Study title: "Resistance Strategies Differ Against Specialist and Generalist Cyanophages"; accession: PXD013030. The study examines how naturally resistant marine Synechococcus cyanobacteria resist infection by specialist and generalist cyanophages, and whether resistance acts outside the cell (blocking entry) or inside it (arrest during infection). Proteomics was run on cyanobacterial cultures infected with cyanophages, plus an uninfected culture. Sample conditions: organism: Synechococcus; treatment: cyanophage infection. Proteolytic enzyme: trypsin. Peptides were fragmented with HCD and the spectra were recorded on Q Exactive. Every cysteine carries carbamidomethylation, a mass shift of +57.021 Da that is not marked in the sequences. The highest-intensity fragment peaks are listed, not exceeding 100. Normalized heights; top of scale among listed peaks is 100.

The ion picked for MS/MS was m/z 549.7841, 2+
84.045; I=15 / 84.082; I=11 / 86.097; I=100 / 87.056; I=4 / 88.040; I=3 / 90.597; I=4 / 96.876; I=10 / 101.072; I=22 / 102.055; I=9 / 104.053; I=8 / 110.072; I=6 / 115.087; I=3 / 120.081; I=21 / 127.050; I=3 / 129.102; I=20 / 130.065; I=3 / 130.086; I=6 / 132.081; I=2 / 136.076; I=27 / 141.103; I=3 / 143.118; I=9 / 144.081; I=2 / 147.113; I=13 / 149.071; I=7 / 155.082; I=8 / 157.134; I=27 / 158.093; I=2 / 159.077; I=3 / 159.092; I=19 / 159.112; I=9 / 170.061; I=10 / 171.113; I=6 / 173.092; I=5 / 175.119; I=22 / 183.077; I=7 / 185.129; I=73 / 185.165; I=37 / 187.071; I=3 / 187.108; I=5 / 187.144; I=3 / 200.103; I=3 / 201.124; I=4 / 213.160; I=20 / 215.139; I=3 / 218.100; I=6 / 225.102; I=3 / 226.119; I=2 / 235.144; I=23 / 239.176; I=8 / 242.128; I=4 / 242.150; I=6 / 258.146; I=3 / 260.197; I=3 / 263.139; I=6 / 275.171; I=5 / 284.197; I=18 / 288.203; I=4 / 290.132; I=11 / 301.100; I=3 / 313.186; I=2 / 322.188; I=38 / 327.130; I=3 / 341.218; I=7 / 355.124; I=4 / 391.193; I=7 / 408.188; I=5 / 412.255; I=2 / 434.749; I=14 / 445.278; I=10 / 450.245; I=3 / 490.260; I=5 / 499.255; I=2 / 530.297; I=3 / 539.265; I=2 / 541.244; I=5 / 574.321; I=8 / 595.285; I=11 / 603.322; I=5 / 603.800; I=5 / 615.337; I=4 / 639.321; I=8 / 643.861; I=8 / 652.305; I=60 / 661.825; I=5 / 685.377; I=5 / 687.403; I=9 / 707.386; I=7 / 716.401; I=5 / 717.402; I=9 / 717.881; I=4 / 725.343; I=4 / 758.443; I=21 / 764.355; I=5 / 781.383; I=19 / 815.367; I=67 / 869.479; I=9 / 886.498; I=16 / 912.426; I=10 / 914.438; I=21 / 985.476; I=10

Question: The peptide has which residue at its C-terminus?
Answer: Arginine, written R.

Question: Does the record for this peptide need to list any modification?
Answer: No modification to report.

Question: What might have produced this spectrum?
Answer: {"LAVYGGTDFR": "99%"}

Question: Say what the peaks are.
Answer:
86.097,immonium L/I
88.040,immonium D
120.081,immonium F
136.076,immonium Y
143.118,internal-AV-CO
157.134,a2
158.093,y1-NH3
159.077,internal-GT
171.113,internal-AV
175.119,y1
185.129,b2
235.144,internal-VY-CO
263.139,internal-VY
284.197,b3
322.188,y2
408.188,y7(2+)
595.285,y5
652.305,y6
815.367,y7
914.438,y8
985.476,y9

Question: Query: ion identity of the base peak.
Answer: The peak at m/z 86.097 comes from immonium L/I, that is, the immonium ion of leucine or isoleucine.

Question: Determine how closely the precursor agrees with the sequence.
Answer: From the calculated m/z, 549.7826, an error of +2.8 ppm follows.

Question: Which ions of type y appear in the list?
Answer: y1, y2, y5, y6, y7, y8 and y9.

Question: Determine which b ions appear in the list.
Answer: b2 and b3.